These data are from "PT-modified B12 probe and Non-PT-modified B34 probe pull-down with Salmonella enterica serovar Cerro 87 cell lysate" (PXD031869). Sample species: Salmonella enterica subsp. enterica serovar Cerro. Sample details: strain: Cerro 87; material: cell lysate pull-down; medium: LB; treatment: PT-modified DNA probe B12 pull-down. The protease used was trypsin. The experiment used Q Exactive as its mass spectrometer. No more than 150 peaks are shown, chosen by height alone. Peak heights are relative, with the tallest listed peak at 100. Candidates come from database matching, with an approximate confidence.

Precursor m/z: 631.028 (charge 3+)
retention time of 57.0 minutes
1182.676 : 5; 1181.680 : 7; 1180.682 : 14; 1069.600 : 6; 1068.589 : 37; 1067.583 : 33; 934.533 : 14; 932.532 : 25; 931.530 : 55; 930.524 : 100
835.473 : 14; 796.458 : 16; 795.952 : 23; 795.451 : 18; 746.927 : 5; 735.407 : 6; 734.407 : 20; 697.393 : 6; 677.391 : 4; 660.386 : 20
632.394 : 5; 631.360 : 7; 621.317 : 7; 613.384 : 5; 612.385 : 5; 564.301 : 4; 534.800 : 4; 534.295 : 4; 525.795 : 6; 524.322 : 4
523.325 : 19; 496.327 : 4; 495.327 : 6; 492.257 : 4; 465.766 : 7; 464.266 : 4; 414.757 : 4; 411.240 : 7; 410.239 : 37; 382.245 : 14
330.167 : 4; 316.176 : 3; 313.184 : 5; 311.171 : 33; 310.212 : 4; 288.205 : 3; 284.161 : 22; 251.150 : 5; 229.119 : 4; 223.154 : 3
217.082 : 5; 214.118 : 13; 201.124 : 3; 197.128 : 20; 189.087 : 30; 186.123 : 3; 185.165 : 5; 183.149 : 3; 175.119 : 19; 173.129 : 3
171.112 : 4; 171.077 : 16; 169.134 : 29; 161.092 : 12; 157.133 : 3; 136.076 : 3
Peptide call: TSLPVNVLHPVLMAMLR
Conf.: 99%
Mods: none
Elemental formula: C85H147N23O21S2
Monoisotopic mass: 1890.0583 Da
Intensity explained: 81%
Bond coverage: 10 of 16
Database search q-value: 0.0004
Measured neutral mass: 1890.062 Da
Residues the ladder does not order: T1-S2, N6-L8, P10-V11, M13-M15
Annotation: 161.092 [a2] | 169.134 [int(PV-CO)] | 171.077 [b2-H2O] | 173.129 [int(SL-CO)] | 175.119 [y1] | 186.123 [int(VN-CO)] | 189.087 [b2] | 197.128 [int(PV)] | 201.124 [int(SL)] | 214.118 [int(VN)] | 223.154 [int(LH-CO)] | 251.150 [int(LH)] | 284.161 [b3-H2O] | 288.205 [y2] | 310.212 [int(LPV)] | 311.171 [int(PVN)] | 313.184 [int(VNV)] | 410.239 [int(PVNV)] | 411.240 [int(PVNV) isotope] | 465.766 [y8++] | 523.325 [int(PVNVL)] | 534.295 [y9++] | 534.800 [y9++ isotope] | 621.317 [y5] | 660.386 [int(PVNVLH)] | 697.393 [y12++] | 734.407 [y6] | 735.407 [y6 isotope] | 746.927 [y13++] | 795.451 [y14++] | 795.952 [y14++ isotope] | 796.458 [y14++ 2nd isotope] | 930.524 [y8] | 931.530 [y8 isotope] | 932.532 [y8 2nd isotope] | 1067.583 [y9] | 1068.589 [y9 isotope] | 1069.600 [y9 2nd isotope]